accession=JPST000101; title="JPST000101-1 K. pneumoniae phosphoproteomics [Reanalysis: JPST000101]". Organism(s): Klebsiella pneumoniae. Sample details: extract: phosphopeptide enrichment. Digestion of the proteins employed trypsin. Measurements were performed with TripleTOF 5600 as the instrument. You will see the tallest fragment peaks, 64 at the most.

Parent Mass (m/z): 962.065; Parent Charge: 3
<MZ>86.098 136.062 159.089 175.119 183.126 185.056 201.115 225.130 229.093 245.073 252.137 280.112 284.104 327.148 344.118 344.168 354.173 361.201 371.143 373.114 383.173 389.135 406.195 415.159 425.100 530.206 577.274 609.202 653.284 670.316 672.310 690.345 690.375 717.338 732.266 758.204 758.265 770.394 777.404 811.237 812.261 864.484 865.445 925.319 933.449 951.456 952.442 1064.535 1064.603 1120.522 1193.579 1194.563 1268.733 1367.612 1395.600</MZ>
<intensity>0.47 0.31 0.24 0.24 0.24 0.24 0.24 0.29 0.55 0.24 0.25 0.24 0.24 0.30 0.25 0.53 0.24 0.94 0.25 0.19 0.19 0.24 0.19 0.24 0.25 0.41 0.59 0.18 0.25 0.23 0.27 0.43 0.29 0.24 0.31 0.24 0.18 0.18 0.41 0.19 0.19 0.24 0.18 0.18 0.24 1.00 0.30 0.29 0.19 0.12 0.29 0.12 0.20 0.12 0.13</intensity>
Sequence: LADNNDDDSPMDADSDELSSSISEWR, probability 90%
PTMs: none | Elemental formula: C115H174N32O53S | Bond coverage: 7 of 25 | Measured neutral mass: 2883.173 Da | Order not fixed by the main ion series: L1-D16, S21-I22, S23-E24
Interpreted peaks: 86.098 imm. L/I, 159.089 imm. W, 175.119 y1, 344.118 DNN internal, 344.168 y2-NH3, 361.201 y2, 415.159 ADNN internal, 577.274 y4, 777.404 y6, 933.449 y8-H2O, 951.456 y8, 1064.535 y9, 1193.579 y10